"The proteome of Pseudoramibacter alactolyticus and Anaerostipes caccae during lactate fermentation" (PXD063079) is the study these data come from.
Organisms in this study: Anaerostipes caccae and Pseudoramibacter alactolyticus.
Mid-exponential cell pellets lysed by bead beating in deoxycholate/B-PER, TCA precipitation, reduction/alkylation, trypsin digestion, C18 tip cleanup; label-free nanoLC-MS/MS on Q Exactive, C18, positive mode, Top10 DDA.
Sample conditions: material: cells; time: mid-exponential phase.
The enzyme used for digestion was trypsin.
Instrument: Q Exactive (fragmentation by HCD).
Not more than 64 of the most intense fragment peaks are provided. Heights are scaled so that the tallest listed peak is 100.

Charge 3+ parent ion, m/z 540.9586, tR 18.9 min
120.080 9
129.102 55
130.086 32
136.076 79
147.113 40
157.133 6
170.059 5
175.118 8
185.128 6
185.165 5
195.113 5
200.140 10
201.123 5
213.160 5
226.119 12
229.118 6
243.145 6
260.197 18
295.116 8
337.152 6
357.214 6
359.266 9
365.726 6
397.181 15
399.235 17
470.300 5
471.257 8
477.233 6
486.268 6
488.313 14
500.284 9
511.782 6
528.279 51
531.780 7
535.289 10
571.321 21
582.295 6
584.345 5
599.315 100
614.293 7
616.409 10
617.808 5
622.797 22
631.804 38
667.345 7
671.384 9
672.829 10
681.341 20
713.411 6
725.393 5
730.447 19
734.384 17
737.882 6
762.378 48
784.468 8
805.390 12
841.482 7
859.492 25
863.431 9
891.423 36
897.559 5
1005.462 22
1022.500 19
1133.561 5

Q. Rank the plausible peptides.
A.
1. RLEEAYENKEVLK 0.99

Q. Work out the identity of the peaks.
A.
y1-H2O	129.102
y1-NH3	130.086
Imm-Y	136.076
y1	147.113
VL-CO internal	185.165
EV-CO internal	201.123
VL internal	213.160
EV internal	229.118
NK internal	243.145
y2	260.197
y6-NH3++	357.214
y3	359.266
y6++	365.726
b3	399.235
y4-H2O	470.300
NKEV internal	471.257
y4	488.313
a4	500.284
y8++	511.782
b4	528.279
p-NH3+++	535.289
a5	571.321
b5-NH3	582.295
b5	599.315
y5	616.409
b10-H2O++	622.797
b10++	631.804
y11-H2O++	667.345
b11-NH3++	672.829
b11++	681.341
y6-NH3	713.411
y6	730.447
a6	734.384
b12++	737.882
b6	762.378
y7-H2O	841.482
y7	859.492
a7	863.431
b7	891.423
b8	1005.462
b9	1133.561

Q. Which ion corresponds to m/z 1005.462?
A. The signal at m/z 1005.462 is annotated b8: the first 8 residues (RLEEAYEN), charge 1+.